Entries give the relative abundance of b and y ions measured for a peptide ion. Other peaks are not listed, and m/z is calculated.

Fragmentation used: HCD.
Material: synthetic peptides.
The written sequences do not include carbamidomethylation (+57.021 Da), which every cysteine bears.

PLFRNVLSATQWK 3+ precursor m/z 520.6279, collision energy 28
147.113	7	y(1)
211.144	12	b(2)
314.682	11	b(5)++
333.192	14	y(2)
360.687	3	y(6)++
364.216	70	b(6)++
420.758	20	b(7)++
461.251	5	y(3)
464.274	7	b(8)++
499.793	2	b(9)++
514.314	2	b(4)
550.317	2	b(10)++
562.298	18	y(4)
601.836	3	y(10)++
614.346	1	b(11)++
628.357	12	b(5)
633.336	20	y(5)
675.370	96	y(11)++
707.385	1	b(12)++
720.367	100	y(6)
727.425	44	b(6)
731.912	68	y(12)++
833.452	17	y(7)
840.509	9	b(7)
927.541	3	b(8)
998.578	2	b(9)
1227.684	2	b(11)

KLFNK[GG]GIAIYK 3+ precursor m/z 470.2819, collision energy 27
147.113	20	y(1)
242.186	7	b(2)
247.652	1	y(4)++
304.194	4	y(5)++
310.176	57	y(2)
373.221	12	b(5)++
389.255	12	b(3)
401.732	4	b(6)++
423.260	21	y(3)
453.774	16	y(7)++
458.274	7	b(7)++
493.793	4	b(8)++
494.297	100	y(4)
503.298	11	b(4)
510.795	12	y(8)++
550.335	2	b(9)++
584.330	14	y(9)++
607.381	28	y(5)
631.866	2	b(10)++
640.872	4	y(10)++
664.403	81	y(6)
745.436	8	b(5)
802.457	11	b(6)
906.541	4	y(7)
915.541	3	b(7)
986.578	6	b(8)
1020.584	1	y(8)
1099.662	2	b(9)

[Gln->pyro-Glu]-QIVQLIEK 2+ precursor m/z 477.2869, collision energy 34
147.113	100	y(1)
225.123	19	b(2)
276.155	57	y(2)
324.192	34	b(3)
389.239	45	y(3)
452.250	30	b(4)
502.324	61	y(4)
630.382	52	y(5)
729.451	28	y(6)

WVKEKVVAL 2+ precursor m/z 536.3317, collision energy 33
132.102	44	y(1)
203.139	74	y(2)
286.155	32	b(2)
302.207	8	y(3)
385.732	8	b(6)++
393.758	19	y(7)++
401.276	1	y(4)
414.250	3	b(3)
435.266	13	b(7)++
443.292	7	y(8)++
470.784	10	b(8)++
529.371	14	y(5)
543.293	16	b(4)
658.413	28	y(6)
671.388	12	b(5)
770.456	26	b(6)
786.508	100	y(7)
869.524	24	b(7)
885.577	23	y(8)
940.561	7	b(8)

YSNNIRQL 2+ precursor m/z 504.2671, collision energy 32
132.102	5	y(1)
251.103	15	b(2)
260.160	2	y(2)
365.146	2	b(3)
416.262	34	y(3)
479.188	3	b(4)
529.346	23	y(4)
592.273	2	b(5)
643.389	30	y(5)
748.374	5	b(6)
757.432	76	y(6)
844.464	100	y(7)
876.432	3	b(7)

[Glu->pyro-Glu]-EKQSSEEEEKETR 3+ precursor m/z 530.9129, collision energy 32
175.119	14	y(1)
240.134	51	b(2)
276.167	39	y(2)
331.677	7	y(5)++
368.193	17	b(3)
405.209	24	y(3)
460.720	17	y(7)++
525.241	57	y(8)++
533.304	20	y(4)
568.757	42	y(9)++
612.273	100	y(10)++
662.347	14	y(5)
791.389	14	y(6)
920.432	15	y(7)

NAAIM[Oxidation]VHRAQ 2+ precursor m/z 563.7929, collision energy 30
147.076	99	y(1)
186.087	86	b(2)
218.114	20	y(2)
257.124	100	b(3)
370.208	19	b(4)
374.215	45	y(3)
379.192	24	y(6)++
435.734	43	y(7)++
455.240	24	b(8)++
471.253	62	y(8)++
490.758	17	b(9)++
506.771	21	y(9)++
511.274	71	y(4)
517.244	15	b(5)
610.342	53	y(5)
757.377	71	y(6)
870.461	48	y(7)
941.499	24	y(8)

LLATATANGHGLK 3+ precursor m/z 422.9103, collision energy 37
147.113	50	y(1)
227.175	87	b(2)
227.642	2	y(4)++
260.197	12	y(2)
298.213	6	b(3)
313.174	5	y(6)++
317.218	68	y(3)
348.693	10	y(7)++
399.217	18	y(8)++
434.735	3	y(9)++
454.277	52	y(4)
511.299	65	y(5)
625.342	88	y(6)
696.379	100	y(7)
797.426	94	y(8)
868.464	56	y(9)
969.511	9	y(10)
1040.548	3	y(11)

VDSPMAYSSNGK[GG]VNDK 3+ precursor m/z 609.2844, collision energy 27
147.113	16	y(1)
215.103	65	b(2)
262.140	5	y(2)
302.135	21	b(3)
376.183	17	y(3)
387.709	4	y(6)++
444.730	6	y(7)++
475.251	24	y(4)
488.246	6	y(8)++
531.762	11	y(9)++
601.265	9	b(6)
613.294	26	y(10)++
648.813	23	y(11)++
714.333	21	y(12)++
717.389	5	y(5)
762.859	100	y(13)++
764.328	8	b(7)
774.410	25	y(6)
806.375	68	y(14)++
863.889	24	y(15)++
888.453	20	y(7)
975.485	26	y(8)
1062.517	45	y(9)
1225.581	29	y(10)
1296.618	20	y(11)
1427.658	5	y(12)

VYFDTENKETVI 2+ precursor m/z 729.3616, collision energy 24
132.102	21	y(1)
231.170	37	y(2)
263.139	66	b(2)
332.218	3	y(3)
410.207	11	b(3)
467.248	2	y(8)++
525.234	6	b(4)
563.756	17	b(9)++
598.296	10	y(10)++
614.280	40	b(10)++
626.282	6	b(5)
663.814	12	b(11)++
703.398	10	y(6)
755.325	5	b(6)
832.441	9	y(7)
933.489	17	y(8)
997.463	7	b(8)
1048.516	34	y(9)
1126.505	23	b(9)
1195.584	70	y(10)
1227.553	100	b(10)
1326.621	29	b(11)
1358.647	5	y(11)

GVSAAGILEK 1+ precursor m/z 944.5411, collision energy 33
147.113	31	y(1)
157.097	8	b(2)
244.129	19	b(3)
276.155	30	y(2)
315.166	17	b(4)
386.203	20	b(5)
389.239	100	y(3)
443.225	79	b(6)
502.324	29	y(4)
556.309	48	b(7)
559.345	86	y(5)
630.382	70	y(6)
669.393	19	b(8)
701.419	26	y(7)
788.451	52	y(8)
798.436	11	b(9)

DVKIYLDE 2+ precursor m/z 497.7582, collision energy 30
148.060	100	y(1)
215.103	20	b(2)
263.087	93	y(2)
343.198	12	b(3)
456.282	45	b(4)
619.345	46	b(5)
732.429	21	b(6)
780.414	54	y(6)
847.456	21	b(7)